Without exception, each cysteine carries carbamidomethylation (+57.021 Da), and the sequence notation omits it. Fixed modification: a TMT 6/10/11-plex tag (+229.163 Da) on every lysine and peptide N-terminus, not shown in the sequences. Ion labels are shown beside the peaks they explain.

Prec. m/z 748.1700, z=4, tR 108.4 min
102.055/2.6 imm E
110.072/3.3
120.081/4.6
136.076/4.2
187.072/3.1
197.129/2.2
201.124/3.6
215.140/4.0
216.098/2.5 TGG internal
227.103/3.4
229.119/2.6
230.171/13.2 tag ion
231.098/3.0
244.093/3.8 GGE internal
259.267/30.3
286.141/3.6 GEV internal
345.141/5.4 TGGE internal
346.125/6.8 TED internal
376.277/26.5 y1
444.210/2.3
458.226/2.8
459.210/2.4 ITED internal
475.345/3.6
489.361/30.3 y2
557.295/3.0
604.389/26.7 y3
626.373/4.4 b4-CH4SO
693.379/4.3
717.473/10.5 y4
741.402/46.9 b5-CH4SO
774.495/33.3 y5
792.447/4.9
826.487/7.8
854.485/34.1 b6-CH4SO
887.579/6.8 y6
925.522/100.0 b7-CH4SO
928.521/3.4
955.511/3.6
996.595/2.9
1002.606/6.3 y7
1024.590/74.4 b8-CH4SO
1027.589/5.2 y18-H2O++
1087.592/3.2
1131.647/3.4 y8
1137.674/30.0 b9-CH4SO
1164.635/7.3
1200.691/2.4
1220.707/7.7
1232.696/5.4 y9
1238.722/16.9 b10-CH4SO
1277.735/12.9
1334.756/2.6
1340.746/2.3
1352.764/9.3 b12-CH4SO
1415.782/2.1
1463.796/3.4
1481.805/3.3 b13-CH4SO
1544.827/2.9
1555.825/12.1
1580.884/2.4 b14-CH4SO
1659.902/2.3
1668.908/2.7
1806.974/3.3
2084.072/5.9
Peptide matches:
#1 AM(+15.99)LEDIAVLTGGEVITEDLGLDLK	highly likely, 90%
PTMs: oxidation on M2
Formula: C126[13C]8H227N27[15N]2O44S
Backbone bonds with an ion: 9 of 23
From protein: Chaperonin GroEL (groEL, P28598)
Species: Bacillus subtilis
Residues the ladder does not order: A1-I15

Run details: The sample originates from Bacillus subtilis PY79. Conditions of this sample: strain: PY79; material: mature spores; extract: high pH reversed-phase peptide fraction; fraction: 4. Cleavage enzyme: trypsin. Instrument: Orbitrap Fusion.